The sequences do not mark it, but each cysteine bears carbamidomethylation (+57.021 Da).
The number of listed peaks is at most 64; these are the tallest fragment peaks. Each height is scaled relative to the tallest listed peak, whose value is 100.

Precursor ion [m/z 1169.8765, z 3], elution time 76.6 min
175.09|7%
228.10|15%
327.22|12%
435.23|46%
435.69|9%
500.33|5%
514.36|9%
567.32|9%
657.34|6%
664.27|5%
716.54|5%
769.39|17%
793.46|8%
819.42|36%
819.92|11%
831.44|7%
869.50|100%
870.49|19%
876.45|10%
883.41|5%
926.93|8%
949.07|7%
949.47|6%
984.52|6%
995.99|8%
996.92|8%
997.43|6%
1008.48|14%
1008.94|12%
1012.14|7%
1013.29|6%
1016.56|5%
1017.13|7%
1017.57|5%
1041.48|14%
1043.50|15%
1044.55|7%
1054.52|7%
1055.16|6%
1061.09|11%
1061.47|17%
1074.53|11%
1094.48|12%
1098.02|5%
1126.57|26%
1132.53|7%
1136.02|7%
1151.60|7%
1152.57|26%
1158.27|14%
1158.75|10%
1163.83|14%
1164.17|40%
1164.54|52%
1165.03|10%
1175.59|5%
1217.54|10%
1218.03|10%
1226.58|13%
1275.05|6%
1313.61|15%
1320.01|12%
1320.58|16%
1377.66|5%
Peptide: LNVFKNDQDTW(+15.99)DYTNPNLSGQGDPGSNPNKR
Conf.: 0.90
Mods: oxidation on W11 | Calculated mass: 3506.6087 Da | Precursor error: -0.3 ppm | Bond coverage: 19 of 30 | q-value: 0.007 | Organism: Homo sapiens | Measured neutral mass: 3506.608 Da
Ions assigned:
175.09: y1
514.36: y4
869.50: y8
435.23: y8++
984.52: y9
1041.48: y10
1226.58: y12
1313.61: y13
657.34: y13++
819.42: y16++
876.45: y17++
1008.48: y19++
1217.54: y22++
1275.05: y23++
1012.14: y27+++
1061.47: y28+++
1094.48: y29+++
228.10: b2
327.22: b3
716.54: b6
831.44: b7
1074.53: b9
1175.59: b10
1377.66: b11
1098.02: b18++
1320.58: b23++
1151.60: y11-H2O
1152.57: y11-NH3
926.93: y18++ or b15-H2O++
1164.17: prec-H2O+++
870.49: y8 13C

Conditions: The sample comes from Homo sapiens. Digested with trypsin. Instrument used: Orbitrap Fusion Lumos. Fragmentation used: HCD. Fragments were measured at unit resolution, so match them within 0.5 m/z.